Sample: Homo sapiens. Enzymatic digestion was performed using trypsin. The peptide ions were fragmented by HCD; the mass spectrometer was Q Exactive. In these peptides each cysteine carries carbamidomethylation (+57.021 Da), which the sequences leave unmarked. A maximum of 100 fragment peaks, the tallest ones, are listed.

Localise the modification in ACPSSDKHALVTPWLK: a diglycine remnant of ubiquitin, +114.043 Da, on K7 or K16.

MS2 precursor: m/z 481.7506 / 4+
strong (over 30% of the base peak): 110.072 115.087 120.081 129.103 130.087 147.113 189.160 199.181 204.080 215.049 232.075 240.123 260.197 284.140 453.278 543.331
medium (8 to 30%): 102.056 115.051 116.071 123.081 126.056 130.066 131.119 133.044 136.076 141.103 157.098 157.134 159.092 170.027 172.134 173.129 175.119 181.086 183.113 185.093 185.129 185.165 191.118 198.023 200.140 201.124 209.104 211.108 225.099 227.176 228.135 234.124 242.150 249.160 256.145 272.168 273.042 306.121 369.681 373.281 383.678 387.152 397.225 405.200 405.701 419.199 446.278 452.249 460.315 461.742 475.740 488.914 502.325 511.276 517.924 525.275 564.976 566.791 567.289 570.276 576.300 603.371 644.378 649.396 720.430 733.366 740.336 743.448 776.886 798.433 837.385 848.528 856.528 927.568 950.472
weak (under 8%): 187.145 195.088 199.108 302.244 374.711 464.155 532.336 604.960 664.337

Putting the modification on K7 matches y(1) at 147.113, y(2) at 260.197 and y(4) at 543.331; putting it on K16 does not. It is on K7, making the peptide ACPSSDK(gg)HALVTPWLK.

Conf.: firm, 99%
Annotated peaks:
110.072	Imm-H
129.103	y(1)-H2O
130.087	y(1)-NH3
133.044	Imm-C(cam)
147.113	y(1)
159.092	Imm-W
204.080	a(2)
232.075	b(2)
260.197	y(2)
272.168	y(4)++
387.152	int. PSSD
397.225	int. PWL
446.278	y(3)
543.331	y(4)
564.976	y(14)+++
644.378	y(5)
743.448	y(6)
798.433	y(13)++
856.528	y(7)
927.568	y(8)